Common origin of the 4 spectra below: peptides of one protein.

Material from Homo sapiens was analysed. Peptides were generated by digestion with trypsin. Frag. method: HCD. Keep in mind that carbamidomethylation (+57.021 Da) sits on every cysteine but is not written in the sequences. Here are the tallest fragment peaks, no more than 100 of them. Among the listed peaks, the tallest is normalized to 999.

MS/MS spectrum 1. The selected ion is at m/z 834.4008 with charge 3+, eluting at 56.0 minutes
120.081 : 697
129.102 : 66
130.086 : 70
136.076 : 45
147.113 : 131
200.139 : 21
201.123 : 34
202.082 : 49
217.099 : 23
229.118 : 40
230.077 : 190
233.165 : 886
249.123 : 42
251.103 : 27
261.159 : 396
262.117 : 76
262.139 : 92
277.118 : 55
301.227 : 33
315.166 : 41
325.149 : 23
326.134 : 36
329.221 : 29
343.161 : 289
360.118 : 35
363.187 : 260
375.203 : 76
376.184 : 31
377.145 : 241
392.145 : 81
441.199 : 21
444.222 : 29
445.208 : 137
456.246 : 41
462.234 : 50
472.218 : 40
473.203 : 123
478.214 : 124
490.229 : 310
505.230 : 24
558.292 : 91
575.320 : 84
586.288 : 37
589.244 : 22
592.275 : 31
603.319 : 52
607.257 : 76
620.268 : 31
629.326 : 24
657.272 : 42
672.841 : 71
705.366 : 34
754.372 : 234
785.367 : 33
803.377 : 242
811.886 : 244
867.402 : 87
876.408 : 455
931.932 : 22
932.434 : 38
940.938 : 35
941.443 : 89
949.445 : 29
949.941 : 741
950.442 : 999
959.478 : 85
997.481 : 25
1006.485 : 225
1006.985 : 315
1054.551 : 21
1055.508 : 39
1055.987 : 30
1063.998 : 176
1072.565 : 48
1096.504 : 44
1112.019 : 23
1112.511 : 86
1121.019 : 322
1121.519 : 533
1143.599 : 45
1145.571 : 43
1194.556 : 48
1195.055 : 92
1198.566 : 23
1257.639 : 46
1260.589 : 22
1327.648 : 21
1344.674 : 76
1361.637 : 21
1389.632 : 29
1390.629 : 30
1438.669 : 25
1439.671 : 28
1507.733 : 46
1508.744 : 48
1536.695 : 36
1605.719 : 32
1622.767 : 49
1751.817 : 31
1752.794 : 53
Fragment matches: 120.081 -> immonium F, 129.102 -> y1-H2O, 130.086 -> y1-NH3, 136.076 -> immonium Y, 147.113 -> y1, 201.123 -> internal DL-CO, 202.082 -> internal SN, 229.118 -> internal DL, 230.077 -> internal ND, 233.165 -> a2, 249.123 -> internal FE-CO, 251.103 -> internal YS, 261.159 -> b2, 262.117 -> internal FN, 262.139 -> y2, 277.118 -> internal FE, 343.161 -> internal NDL, 363.187 -> y3, 375.203 -> b3, 376.184 -> internal DLF, 377.145 -> internal FND, 392.145 -> internal FED, 441.199 -> internal PVED, 462.234 -> a4, 472.218 -> b4-H2O, 473.203 -> b4-NH3, 478.214 -> y4, 490.229 -> b4, 505.230 -> internal DLFE, 575.320 -> a5, 586.288 -> b5-NH3, 589.244 -> y5-H2O, 603.319 -> b5, 607.257 -> y5, 629.326 -> y11^2, 657.272 -> internal PVEDTD, 672.841 -> y12^2, 754.372 -> y13^2, 785.367 -> y7-H2O, 803.377 -> y7, 811.886 -> y14^2, 867.402 -> y15-H2O^2, 876.408 -> y15^2, 940.938 -> y16-H2O^2, 949.941 -> y16^2, 950.442 -> y16^2+i, 959.478 -> y8, 997.481 -> y17-H2O^2, 1006.485 -> y17^2, 1006.985 -> y17^2+i, 1054.551 -> y9-H2O, 1063.998 -> y18^2, 1072.565 -> y9, 1112.019 -> b19-NH3^2, 1112.511 -> y19-NH3^2, 1121.019 -> y19^2, 1121.519 -> y19^2+i, 1143.599 -> y10, 1194.556 -> y20^2, 1195.055 -> y20^2+i, 1257.639 -> y11, 1327.648 -> y12-NH3, 1344.674 -> y12, 1507.733 -> y13, 1508.744 -> y13+i, 1622.767 -> y14, 1751.817 -> y15
Shortlist:
1) LFNDLFEDYSNALRPVEDTDK (99%)

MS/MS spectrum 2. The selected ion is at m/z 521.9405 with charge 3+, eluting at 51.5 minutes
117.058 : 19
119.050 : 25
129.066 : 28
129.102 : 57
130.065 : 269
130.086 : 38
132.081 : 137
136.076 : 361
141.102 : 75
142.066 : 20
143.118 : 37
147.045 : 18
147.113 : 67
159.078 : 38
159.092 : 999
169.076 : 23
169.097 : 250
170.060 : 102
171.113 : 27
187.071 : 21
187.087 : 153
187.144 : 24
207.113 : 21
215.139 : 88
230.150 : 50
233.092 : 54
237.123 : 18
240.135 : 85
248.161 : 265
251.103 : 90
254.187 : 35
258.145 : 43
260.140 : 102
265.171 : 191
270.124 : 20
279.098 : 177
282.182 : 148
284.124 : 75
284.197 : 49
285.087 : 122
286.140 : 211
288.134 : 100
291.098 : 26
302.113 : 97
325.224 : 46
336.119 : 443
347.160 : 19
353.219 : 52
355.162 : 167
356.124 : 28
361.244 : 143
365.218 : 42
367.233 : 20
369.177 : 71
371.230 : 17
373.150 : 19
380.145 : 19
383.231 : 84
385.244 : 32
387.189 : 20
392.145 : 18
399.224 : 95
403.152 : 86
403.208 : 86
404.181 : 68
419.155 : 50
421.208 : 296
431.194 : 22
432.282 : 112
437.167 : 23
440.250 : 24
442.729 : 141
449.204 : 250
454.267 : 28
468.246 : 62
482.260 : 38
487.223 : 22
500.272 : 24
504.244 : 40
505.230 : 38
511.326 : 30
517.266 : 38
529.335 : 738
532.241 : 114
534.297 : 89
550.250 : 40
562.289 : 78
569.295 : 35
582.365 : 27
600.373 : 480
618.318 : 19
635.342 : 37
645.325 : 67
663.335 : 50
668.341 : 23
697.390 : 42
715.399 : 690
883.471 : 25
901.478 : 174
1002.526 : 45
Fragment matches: 129.102 -> y1-H2O, 130.086 -> y1-NH3, 136.076 -> immonium Y, 141.102 -> internal AP-CO, 143.118 -> internal GL-CO, 147.113 -> y1, 159.078 -> internal DA-CO, 159.092 -> immonium W, 169.097 -> internal AP, 171.113 -> internal GL, 187.071 -> internal DA, 187.144 -> internal IT-CO, 215.139 -> internal IT, 230.150 -> y2-H2O, 240.135 -> internal APA, 248.161 -> y2, 251.103 -> a2, 260.140 -> internal TW-CO, 265.171 -> y5^2, 270.124 -> internal TW-H2O, 279.098 -> b2, 282.182 -> internal PAI, 284.124 -> internal DAP, 284.197 -> internal GLI, 286.140 -> internal DGL, 288.134 -> internal TW, 302.113 -> internal WD, 336.119 -> b3, 353.219 -> internal APAI, 355.162 -> internal DAPA, 361.244 -> y3, 373.150 -> internal WDA, 383.231 -> internal PAIT, 385.244 -> internal GLIT, 399.224 -> internal DGLI, 421.208 -> a4, 431.194 -> b4-H2O, 432.282 -> y4, 442.729 -> y8-NH3^2, 449.204 -> b4, 511.326 -> y5-H2O, 529.335 -> y5, 562.289 -> b5, 582.365 -> y6-H2O, 600.373 -> y6, 635.342 -> a6, 645.325 -> b6-H2O, 663.335 -> b6, 697.390 -> y7-H2O, 715.399 -> y7, 883.471 -> y8-H2O, 901.478 -> y8, 1002.526 -> y9
Shortlist:
1) YDGLITWDAPAITK (99%)

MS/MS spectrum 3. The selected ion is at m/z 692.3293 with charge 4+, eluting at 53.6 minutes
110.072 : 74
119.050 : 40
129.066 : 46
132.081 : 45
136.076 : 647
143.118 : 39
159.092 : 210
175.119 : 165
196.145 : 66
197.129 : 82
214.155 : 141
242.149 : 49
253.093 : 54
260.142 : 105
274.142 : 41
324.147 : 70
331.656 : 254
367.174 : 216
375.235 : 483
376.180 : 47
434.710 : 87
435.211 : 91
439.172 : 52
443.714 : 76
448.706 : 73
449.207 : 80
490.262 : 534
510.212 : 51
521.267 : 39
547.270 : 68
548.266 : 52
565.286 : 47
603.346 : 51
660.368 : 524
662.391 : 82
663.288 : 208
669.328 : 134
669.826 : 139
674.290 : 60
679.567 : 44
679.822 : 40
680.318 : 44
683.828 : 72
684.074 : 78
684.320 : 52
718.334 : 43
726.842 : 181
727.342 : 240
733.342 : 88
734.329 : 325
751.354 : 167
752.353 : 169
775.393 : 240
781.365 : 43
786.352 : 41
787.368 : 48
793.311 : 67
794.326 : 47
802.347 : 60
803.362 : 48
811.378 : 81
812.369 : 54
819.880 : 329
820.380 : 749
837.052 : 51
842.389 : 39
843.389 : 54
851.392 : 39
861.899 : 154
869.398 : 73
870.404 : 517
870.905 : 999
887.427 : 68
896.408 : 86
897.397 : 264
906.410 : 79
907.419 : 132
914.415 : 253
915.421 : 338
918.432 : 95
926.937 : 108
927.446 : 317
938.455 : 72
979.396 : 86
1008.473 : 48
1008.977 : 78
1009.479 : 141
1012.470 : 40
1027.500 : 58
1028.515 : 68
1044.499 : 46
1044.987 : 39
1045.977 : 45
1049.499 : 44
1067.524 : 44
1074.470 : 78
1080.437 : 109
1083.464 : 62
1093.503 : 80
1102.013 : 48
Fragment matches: 110.072 -> immonium H, 136.076 -> immonium Y, 159.092 -> immonium W, 175.119 -> y1, 214.155 -> a2, 242.149 -> b2, 253.093 -> internal HD, 274.142 -> b4-H2O^2, 324.147 -> internal WH, 331.656 -> b5-H2O^2, 367.174 -> b6-H2O^2, 375.235 -> y3, 376.180 -> b6^2, 439.172 -> internal WHD, 448.706 -> b7-H2O^2, 449.207 -> b7-H2O^2+i, 490.262 -> y4, 510.212 -> internal WHDA, 548.266 -> b4-NH3, 565.286 -> b4, 603.346 -> y5, 660.368 -> y6, 663.288 -> b5-NH3, 669.328 -> y11^2, 669.826 -> y11^2+i, 680.318 -> b5, 718.334 -> y12-NH3^2, 726.842 -> y12^2, 727.342 -> y12^2+i, 733.342 -> b6-H2O, 734.329 -> b6-NH3, 751.354 -> b6, 775.393 -> y7, 819.880 -> y13^2, 842.389 -> y20^3, 861.899 -> y14-NH3^2, 870.404 -> y14^2, 870.905 -> y14^2+i, 896.408 -> b7-H2O, 897.397 -> b7-NH3, 906.410 -> b14-NH3^2, 914.415 -> b7, 918.432 -> y15-NH3^2, 926.937 -> y15^2, 938.455 -> y8, 1008.473 -> y16^2, 1008.977 -> y16^2+i, 1009.479 -> b8-H2O, 1027.500 -> b8, 1049.499 -> y9-NH3
Shortlist:
1) QIWHDAYLTWDRDQYDGLDSIR (99%)

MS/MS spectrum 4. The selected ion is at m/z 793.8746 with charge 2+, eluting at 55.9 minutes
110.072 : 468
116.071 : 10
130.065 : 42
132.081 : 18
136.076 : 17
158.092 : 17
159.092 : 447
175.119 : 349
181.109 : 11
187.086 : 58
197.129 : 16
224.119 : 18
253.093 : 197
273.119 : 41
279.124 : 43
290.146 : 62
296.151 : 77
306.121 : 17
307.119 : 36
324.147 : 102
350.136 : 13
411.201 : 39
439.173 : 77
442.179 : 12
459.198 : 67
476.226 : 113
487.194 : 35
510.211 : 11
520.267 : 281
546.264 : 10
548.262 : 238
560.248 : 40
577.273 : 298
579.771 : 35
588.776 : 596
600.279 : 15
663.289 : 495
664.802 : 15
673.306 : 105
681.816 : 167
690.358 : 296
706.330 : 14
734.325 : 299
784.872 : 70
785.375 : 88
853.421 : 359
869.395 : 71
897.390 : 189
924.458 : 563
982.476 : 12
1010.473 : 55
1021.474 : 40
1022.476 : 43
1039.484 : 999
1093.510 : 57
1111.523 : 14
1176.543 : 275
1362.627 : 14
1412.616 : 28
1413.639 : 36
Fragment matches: 110.072 -> immonium H, 136.076 -> immonium Y, 158.092 -> y1-NH3, 159.092 -> immonium W, 175.119 -> y1, 197.129 -> a2, 253.093 -> internal HD, 273.119 -> y2-NH3, 290.146 -> y2, 296.151 -> internal WH-CO, 324.147 -> internal WH, 350.136 -> internal DAY, 411.201 -> b3, 439.173 -> internal WHD, 459.198 -> y3-NH3, 476.226 -> y3, 487.194 -> internal HDAY, 510.211 -> internal WHDA, 520.267 -> a4, 548.262 -> b4, 560.248 -> y4-NH3, 577.273 -> y4, 579.771 -> y9-H2O^2, 588.776 -> y9^2, 663.289 -> b5, 673.306 -> y10-NH3^2, 681.816 -> y10^2, 690.358 -> y5, 706.330 -> a6, 734.325 -> b6, 784.872 -> precursor-H2O^2, 785.375 -> precursor-H2O^2+i, 853.421 -> y6, 869.395 -> a7, 897.390 -> b7, 924.458 -> y7, 982.476 -> a8, 1010.473 -> b8, 1021.474 -> y8-H2O, 1022.476 -> y8-H2O+i, 1039.484 -> y8, 1093.510 -> b9-H2O, 1111.523 -> b9, 1176.543 -> y9, 1362.627 -> y10, 1412.616 -> b11
Shortlist:
1) [Gln->pyro-Glu]-QIWHDAYLTWDR (99%)

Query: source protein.
Neuronal acetylcholine receptor subunit alpha-9 (CHRNA9, Q9UGM1).

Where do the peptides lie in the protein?
LFNDLFEDYSNALRPVEDTDK (34-54), QIWHDAYLTWDR (85-96), QIWHDAYLTWDRDQYDGLDSIR (85-106), YDGLITWDAPAITK (139-152).

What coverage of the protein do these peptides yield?
Coverage: 57 of 479 residues, 12%.